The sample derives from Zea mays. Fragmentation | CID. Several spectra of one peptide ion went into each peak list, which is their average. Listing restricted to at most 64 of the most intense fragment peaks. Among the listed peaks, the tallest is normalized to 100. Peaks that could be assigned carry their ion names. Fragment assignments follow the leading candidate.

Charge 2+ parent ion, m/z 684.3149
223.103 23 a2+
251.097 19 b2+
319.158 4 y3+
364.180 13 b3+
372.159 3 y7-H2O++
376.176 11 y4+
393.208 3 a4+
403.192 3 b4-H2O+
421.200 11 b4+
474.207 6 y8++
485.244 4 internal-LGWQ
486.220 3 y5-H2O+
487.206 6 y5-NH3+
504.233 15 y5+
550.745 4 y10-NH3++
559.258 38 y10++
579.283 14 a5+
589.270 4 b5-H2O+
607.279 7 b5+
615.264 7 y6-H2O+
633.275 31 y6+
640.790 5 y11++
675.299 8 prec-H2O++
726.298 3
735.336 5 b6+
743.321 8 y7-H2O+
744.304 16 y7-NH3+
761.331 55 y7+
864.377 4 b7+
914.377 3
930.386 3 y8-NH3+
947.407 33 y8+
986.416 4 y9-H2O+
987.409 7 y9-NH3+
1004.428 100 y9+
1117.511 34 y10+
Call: SYLGWQEQGDGK (secure, 99%)
Modified residues: none | Chemical formula: C60H86N16O21 | Calculated mass: 1366.6153 Da | Bonds covered: 9 of 11 | Protein's organism: Zea mays | Residues the ladder does not order: D10-K12